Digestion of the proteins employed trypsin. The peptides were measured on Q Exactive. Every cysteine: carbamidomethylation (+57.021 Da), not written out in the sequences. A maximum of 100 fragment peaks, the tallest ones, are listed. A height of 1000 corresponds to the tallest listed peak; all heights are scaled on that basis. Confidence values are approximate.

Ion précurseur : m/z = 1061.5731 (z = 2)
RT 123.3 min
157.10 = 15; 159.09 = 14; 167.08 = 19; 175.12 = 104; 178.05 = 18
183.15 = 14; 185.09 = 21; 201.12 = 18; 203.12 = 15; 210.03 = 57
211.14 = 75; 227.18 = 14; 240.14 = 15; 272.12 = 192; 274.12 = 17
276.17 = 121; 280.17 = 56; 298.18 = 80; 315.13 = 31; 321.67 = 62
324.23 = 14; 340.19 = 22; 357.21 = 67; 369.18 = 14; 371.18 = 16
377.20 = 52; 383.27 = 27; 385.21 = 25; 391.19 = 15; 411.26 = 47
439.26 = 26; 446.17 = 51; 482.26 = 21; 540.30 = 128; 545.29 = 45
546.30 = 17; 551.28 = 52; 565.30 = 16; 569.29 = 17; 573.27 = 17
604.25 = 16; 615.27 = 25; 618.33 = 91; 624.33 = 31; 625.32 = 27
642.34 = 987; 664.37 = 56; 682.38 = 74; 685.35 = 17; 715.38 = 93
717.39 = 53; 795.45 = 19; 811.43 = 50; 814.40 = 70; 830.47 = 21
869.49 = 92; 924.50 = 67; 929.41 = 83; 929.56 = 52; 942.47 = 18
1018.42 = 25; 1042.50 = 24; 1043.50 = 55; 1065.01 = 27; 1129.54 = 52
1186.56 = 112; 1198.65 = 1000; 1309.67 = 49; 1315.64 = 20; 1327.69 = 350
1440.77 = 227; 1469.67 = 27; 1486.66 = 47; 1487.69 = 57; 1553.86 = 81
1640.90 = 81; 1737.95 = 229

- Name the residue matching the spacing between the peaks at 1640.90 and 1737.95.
  Observed difference: 97.05. Matching residue: proline (P). Residue mass: 97.05.

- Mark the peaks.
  [(175.12, "y1 +R"), (276.17, "y2 +T"), (391.19, "y3 +D"), (618.33, "y5 +LN"), (717.39, "y6 +V"), (830.47, "y7 +L"), (1198.65, "y11"), (1327.69, "y12 +E"), (1440.77, "y13 +L"), (1553.86, "y14 +L"), (1640.90, "y15 +S"), (1737.95, "y16 +P"), (157.10, "b2 +VG"), (272.12, "b3 +D"), (385.21, "b4 +L"), (482.26, "b5 +P"), (569.29, "b6 +S"), (682.38, "b7 +L"), (795.45, "b8 +L"), (924.50, "b9 +E"), (1309.67, "y12-H2O"), (551.28, "b6-H2O"), (664.37, "b7-H2O"), (357.21, "a4"), (167.08, "int PS-H2O"), (183.15, "int LP-CO"), (185.09, "int PS"), (201.12, "int SL"), (211.14, "int LP"), (227.18, "int LL"), (280.17, "int LPS-H2O"), (298.18, "int LPS"), (340.19, "int LEP"), (369.18, "int PGDV"), (411.26, "int LPSL"), (540.30, "int PSLLE")]

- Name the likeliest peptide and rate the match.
  VGDLPSLLEPGDVLVLNDTR
Confidence: 99%
Next best: -

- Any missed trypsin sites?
  No.

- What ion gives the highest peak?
  m/z 1198.65 = y11; the last 11 residues (PGDVLVLNDTR), charge 1+.